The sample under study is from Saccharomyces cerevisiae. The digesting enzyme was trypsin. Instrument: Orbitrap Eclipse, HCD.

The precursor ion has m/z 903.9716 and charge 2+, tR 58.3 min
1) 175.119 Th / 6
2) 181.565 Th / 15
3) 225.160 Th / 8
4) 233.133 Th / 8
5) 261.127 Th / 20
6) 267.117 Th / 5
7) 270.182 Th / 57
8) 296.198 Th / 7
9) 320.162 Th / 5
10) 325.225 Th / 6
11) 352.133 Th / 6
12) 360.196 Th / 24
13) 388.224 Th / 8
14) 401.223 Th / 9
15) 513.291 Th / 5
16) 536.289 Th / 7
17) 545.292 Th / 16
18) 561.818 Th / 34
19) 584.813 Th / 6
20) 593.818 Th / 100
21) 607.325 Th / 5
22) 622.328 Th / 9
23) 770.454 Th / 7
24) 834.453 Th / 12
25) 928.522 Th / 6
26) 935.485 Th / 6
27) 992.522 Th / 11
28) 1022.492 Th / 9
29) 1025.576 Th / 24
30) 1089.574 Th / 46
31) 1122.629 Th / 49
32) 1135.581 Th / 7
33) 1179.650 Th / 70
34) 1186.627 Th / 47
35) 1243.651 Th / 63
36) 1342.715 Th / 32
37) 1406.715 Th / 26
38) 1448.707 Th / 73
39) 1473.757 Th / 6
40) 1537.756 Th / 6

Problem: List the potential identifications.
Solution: GVLMYGPPGTGK[+42.0106]TLM[+15.9949]AR
Reliability: near certain, 99%

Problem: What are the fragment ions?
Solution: 175.119 is y1 | 233.133 is internal LM[+15.9949]-CO | 261.127 is internal LM[+15.9949] | 270.182 is b3 | 352.133 is internal MYG | 401.223 is b4 | 513.291 is y10-CH4SO^2+ | 536.289 is y10-H2O^2+ | 545.292 is y10^2+ | 561.818 is y11-CH4SO^2+ | 584.813 is y11-H2O^2+ | 593.818 is y11^2+ | 607.325 is y5 | 622.328 is y12^2+ | 770.454 is y7-CH4SO | 834.453 is y7 | 928.522 is y9-CH4SO | 992.522 is y9 | 1025.576 is y10-CH4SO | 1089.574 is y10 | 1122.629 is y11-CH4SO | 1179.650 is y12-CH4SO | 1186.627 is y11 | 1243.651 is y12 | 1342.715 is y13-CH4SO | 1406.715 is y13 | 1473.757 is y14-CH4SO | 1537.756 is y14

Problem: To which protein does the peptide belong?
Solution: Cell division control protein 48 (CDC48, P25694), residues 250 to 266.